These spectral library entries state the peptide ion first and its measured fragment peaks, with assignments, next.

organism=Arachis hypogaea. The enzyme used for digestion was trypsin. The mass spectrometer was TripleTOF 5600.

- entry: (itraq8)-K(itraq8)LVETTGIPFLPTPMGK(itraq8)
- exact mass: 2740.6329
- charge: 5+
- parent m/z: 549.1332
#Mass;I(rel);annotation
141.096;12;
143.098;13;
145.100;21;
147.106;16;
153.100;26;
159.094;13;
171.110;20;internal GI
199.102;8;
201.103;16;
201.178;60;
203.180;21;
205.187;11;
211.138;7;
217.131;93;internal PF-CO
219.190;47;
221.193;15;
229.097;8;
245.125;87;internal PF
255.086;9;
257.091;11;
259.091;14;
305.210;38;cleaved tag
358.201;11;
358.215;26;
376.244;21;
433.300;8;
442.244;9;
451.312;33;y1
451.337;10;
508.337;100;y2
512.279;9;
556.303;12;
622.894;7;
631.899;10;b6-H2O²⁺
639.372;46;y3
639.399;9;
639.420;7;
647.875;7;
669.430;13;
736.427;49;y4
736.448;15;
737.449;21;
737.508;67;b1
822.596;20;a2
837.486;7;y5
837.502;7;
850.583;70;b2
921.663;15;a3
934.546;16;y6
949.622;11;
949.666;29;b3
1078.707;35;b4
1161.747;18;b5-H2O
1179.745;13;b5
1274.744;7;
1280.803;13;b6
1293.796;10;
1294.699;8;
1301.817;7;
1319.778;20;
1319.824;38;b7-H2O
1337.808;41;b7
1421.927;12;
1450.908;26;b8
How sure: 0.99

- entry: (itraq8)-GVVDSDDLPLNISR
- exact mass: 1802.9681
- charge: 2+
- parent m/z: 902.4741
#Mass;I(rel);annotation
141.097;1;
143.099;1;
175.118;1;y1
201.181;4;
203.182;1;
219.191;2;
262.152;1;y2
305.210;1;
325.187;3;internal PLN
362.232;6;b1
433.306;3;a2
461.295;5;b2
461.314;3;
489.284;1;y4
560.352;1;
560.380;3;b3
675.377;2;
675.398;4;b4
682.401;1;y6-NH3
699.425;5;y6
700.410;1;
812.502;13;y7
812.532;3;
877.458;2;b6
893.478;1;precursor-H2O²⁺
927.499;1;
927.539;4;y8
927.573;2;
992.480;6;b7
992.519;2;
1105.580;3;b8
1129.578;4;y10
1129.619;4;
1130.600;1;
1244.579;1;
1244.617;4;y11
1244.671;1;
1343.678;3;y12
1343.726;3;
1499.773;6;
1499.817;4;
1803.977;100;precursor
How sure: 0.99